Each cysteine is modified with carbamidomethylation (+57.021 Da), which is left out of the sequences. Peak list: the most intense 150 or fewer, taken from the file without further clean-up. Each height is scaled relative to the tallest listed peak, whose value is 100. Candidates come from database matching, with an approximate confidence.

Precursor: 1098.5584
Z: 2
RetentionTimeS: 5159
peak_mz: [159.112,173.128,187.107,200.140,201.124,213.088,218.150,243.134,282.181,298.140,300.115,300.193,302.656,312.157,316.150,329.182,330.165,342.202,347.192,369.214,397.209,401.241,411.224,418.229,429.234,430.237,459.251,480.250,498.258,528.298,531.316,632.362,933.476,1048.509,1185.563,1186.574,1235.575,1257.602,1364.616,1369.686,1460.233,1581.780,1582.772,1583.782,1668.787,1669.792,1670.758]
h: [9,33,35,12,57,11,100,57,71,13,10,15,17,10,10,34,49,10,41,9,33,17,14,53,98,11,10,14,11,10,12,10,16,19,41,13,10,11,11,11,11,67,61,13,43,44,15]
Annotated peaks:
218.150  y2
347.192  y3
418.229  y4
531.316  y5
632.362  y6
933.476  y9
1048.509  y10
1185.563  y11
1369.686  y13
1581.780  y15
1668.787  y16
187.107  b2
300.193  b3
429.234  b4
528.298  b5
200.140  y2-H2O
201.124  y2-NH3
329.182  y3-H2O
330.165  y3-NH3
282.181  b3-H2O
411.224  b4-H2O
159.112  a2
401.241  a4
213.088  int PD
243.134  int IE
298.140  int EVS-H2O
316.150  int EVS
342.202  int IEV
397.209  int PDLA
430.237  b4 iso1
1186.574  y11 iso1
1582.772  y15 iso1
1583.782  y15 iso2
1669.792  y16 iso1
Best match: VSIEVSPDLAHDTEATIAEAK
Match confidence: near certain, 99%
PTMs: none
Precursor mass error: +3.0 ppm
Matched intensity: 87%
Bond coverage: 14 of 20
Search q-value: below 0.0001

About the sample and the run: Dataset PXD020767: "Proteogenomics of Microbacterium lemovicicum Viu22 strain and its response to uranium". In terms of species, the sample is from Microbacterium sp. LEw-1055. The enzyme used for digestion was trypsin. Acquisition instrument: Q Exactive HF.